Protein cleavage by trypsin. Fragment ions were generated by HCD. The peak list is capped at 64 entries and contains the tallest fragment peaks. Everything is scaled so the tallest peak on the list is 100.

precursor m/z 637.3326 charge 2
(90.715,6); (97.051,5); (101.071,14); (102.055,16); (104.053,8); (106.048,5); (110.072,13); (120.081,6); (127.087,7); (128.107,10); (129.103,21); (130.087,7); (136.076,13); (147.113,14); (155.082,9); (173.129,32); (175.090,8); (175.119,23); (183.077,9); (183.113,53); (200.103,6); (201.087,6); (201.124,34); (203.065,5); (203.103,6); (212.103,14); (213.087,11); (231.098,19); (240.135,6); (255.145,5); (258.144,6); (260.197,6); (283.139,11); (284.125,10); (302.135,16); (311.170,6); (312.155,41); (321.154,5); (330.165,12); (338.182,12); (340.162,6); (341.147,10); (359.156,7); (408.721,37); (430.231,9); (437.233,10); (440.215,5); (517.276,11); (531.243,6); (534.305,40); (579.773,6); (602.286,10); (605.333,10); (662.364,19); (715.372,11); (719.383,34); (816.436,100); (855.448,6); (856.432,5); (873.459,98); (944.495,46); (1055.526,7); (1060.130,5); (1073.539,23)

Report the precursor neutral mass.
Neutral mass = 2 × (m/z − 1.00728) = 1272.651 Da.

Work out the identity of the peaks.
* 816.436 = y(8)
* 873.459 = y(9)
* 183.113 = b(2)-H2O
* 944.495 = y(10)
* 312.155 = b(3)-H2O
* 534.305 = y(4)
* 408.721 = y(8)^2+
* 719.383 = y(7)
* 201.124 = b(2)
* 173.129 = a(2)
* 1073.539 = y(11)
* 175.119 = y(1)
* 231.098 = int(TE)
* 662.364 = y(6)
* 302.135 = int(TEA)
* 102.055 = imm E
* 212.103 = int(GPG)
* 136.076 = imm Y
* 338.182 = y(2)
* 330.165 = b(3)
* 213.087 = int(TE-H2O)
* 517.276 = y(4)-NH3
* 283.139 = int(AGPG)
* 284.125 = int(TEA-H2O)
* 437.233 = y(9)^2+
* 183.077 = int(EA-H2O)
* 155.082 = int(GP)
* 127.087 = int(GP-CO)
* 359.156 = int(TEAG)
* 1055.526 = y(11)-H2O
* 201.087 = int(EA)
* 203.103 = int(TE-CO)
* 321.154 = y(2)-NH3
* 856.432 = y(9)-NH3
* 440.215 = b(5)-H2O

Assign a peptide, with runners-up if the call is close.
VTEAGPGGAPVYR
Certainty: 99%
Other possibilities: n/a

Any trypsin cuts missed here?
None present.

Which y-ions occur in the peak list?
y1, y2, y4, y6, y7, y8, y9, y10 and y11.

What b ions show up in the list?
b2 and b3.